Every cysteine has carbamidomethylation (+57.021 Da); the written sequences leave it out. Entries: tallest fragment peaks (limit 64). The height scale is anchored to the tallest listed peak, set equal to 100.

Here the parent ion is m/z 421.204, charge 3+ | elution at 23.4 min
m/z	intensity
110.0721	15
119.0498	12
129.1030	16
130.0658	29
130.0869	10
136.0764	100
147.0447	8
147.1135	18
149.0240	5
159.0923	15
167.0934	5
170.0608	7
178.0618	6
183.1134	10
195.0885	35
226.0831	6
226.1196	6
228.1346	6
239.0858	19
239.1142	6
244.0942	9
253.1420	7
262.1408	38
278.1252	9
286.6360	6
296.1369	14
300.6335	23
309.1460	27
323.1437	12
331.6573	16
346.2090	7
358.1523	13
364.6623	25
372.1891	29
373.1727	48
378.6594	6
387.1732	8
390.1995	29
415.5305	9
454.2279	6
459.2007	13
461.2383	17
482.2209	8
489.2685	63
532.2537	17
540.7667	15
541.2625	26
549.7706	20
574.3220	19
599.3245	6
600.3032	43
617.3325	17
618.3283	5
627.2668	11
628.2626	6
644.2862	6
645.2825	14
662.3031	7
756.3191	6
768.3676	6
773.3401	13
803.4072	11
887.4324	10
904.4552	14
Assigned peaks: immonium H 110.0721 | y1-H2O 129.1030 | y1-NH3 130.0869 | immonium Y 136.0764 | y1 147.1135 | immonium W 159.0923 | int GH-CO 167.0934 | int GH 195.0885 | int QV 228.1346 | int HT 239.1142 | int QD 244.0942 | y2 262.1408 | int GHT-H2O 278.1252 | int GHT 296.1369 | b5(2+) 323.1437 | b3 358.1523 | y3-H2O 372.1891 | y3-NH3 373.1727 | b6-NH3(2+) 378.6594 | b6(2+) 387.1732 | y3 390.1995 | precursor-NH3(3+) 415.5305 | b4 459.2007 | y4 489.2685 | y9-H2O(2+) 540.7667 | y9-NH3(2+) 541.2625 | y9(2+) 549.7706 | y5-NH3 600.3032 | y5 617.3325 | b5-H2O 627.2668 | b5 645.2825 | b6-NH3 756.3191 | b6 773.3401 | y6 803.4072 | y7-NH3 887.4324 | y7 904.4552
Leading candidate: YGHTWQVQDK (confident)
Modifications: none; Theoretical neutral mass: 1260.5887 Da; Source protein: Gamma-butyrobetaine dioxygenase (BBOX1, O75936); Precursor neutral mass: 1260.590 Da

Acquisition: Organism(s): Homo sapiens. Fragmentation mode: HCD.